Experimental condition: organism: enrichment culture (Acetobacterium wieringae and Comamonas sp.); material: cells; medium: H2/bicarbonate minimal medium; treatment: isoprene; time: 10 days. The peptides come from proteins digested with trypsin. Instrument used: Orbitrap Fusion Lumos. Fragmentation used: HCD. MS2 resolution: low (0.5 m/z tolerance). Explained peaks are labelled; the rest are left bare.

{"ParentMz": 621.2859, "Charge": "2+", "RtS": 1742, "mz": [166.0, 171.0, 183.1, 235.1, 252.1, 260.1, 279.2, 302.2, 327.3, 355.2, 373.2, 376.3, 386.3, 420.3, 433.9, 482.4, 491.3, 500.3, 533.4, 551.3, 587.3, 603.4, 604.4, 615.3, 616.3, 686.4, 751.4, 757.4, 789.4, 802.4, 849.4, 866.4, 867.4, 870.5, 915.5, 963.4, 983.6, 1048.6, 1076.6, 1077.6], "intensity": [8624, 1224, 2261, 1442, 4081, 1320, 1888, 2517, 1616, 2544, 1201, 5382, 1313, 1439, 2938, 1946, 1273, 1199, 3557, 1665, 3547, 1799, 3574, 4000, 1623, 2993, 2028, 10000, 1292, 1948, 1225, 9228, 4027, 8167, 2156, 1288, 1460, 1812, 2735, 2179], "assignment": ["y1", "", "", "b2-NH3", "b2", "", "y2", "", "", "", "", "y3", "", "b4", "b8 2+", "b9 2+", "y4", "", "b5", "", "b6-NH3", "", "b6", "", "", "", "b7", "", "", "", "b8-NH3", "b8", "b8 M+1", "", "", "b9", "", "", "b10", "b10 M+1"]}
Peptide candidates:
1. NHPALAM[Oxidation]DPIM[Oxidation], probability 0.99
Calculated monoisotopic mass: 1240.5580 Da
Error: -0.6 ppm
Measured neutral mass: 1240.557 Da